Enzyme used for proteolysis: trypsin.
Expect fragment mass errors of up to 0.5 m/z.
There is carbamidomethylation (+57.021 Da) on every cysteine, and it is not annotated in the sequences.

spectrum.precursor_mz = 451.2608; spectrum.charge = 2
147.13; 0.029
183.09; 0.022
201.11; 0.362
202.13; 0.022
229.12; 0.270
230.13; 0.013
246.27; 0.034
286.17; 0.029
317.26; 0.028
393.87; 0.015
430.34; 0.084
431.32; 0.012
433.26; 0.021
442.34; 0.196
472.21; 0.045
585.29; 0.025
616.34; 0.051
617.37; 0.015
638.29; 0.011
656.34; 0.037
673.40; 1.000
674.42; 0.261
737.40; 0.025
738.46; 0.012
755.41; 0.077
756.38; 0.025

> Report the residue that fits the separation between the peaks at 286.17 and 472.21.
The difference is 186.04, which corresponds to tryptophan (W), residue mass 186.08.

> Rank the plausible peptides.
1. DLGWLAVK 0.99

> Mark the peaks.
673.40 y6
201.11 a2
229.12 b2
674.42 y6 13C
442.34 precursor-H2O^2
430.34 y4
755.41 b7
616.34 y5
472.21 b4
246.27 y2
147.13 y1
286.17 b3
317.26 y3
585.29 b5
756.38 b7 13C
737.40 b7-H2O
617.37 y5 13C
738.46 b7-H2O 13C
431.32 y4 13C
638.29 b6-H2O